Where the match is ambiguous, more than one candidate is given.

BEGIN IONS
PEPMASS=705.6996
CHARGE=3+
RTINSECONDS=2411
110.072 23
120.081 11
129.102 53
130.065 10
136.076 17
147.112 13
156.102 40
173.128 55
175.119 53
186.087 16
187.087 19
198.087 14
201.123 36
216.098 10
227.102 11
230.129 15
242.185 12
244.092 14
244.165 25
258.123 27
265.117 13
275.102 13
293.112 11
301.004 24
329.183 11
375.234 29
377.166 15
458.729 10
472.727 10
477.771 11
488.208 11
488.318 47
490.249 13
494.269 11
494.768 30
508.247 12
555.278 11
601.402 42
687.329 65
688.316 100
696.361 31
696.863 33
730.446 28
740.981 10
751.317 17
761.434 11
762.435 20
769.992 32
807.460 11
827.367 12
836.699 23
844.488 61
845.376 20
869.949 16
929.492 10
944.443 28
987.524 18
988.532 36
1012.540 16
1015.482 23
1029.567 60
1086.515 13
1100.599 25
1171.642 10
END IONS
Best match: AWGGKDETVAAGQNELLK(lac)R, high
Mods: lactylation on K18 | Molecular formula: C91H147N27O31 | Share of listed intensity explained: 36% | Bond coverage: 11 of 18 | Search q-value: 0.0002 | Protein: Fructose-bisphosphate aldolase (LOC113208513, A0A6J1SS56) | Position in protein: 313-331 | Neutral mass: 2114.077 Da
Assigned peaks: y1 = 175.119, a2 = 230.129, b2 = 258.123, y2 = 375.234, b9(2+) = 472.727, y7-18(2+) = 477.771, y3 = 488.318, b10(2+) = 508.247, y4 = 601.402, y5 = 730.446, b8-18 = 827.367, y6 = 844.488, b8 = 845.376, y17(2+) = 929.492, b9 = 944.443, y8-17 = 1012.540, b10 = 1015.482, y8 = 1029.567, b11 = 1086.515, y9 = 1100.599, y10 = 1171.642

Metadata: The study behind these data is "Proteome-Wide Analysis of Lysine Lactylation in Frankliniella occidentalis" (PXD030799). Sample from Frankliniella sp. BIOUG14947-G11. Whole thrips ground in liquid nitrogen, urea lysis, TCA precipitation, trypsin digestion, anti-L-lactyllysine antibody immunoaffinity enrichment; nanoLC reversed-phase C18, 60 min gradient, Orbitrap data-dependent MS/MS (HCD). Sample conditions: material: whole insect; extract: anti-lactyllysine immunoaffinity enrichment. The protease used was trypsin. Instrument: Q Exactive HF; fragmentation: HCD.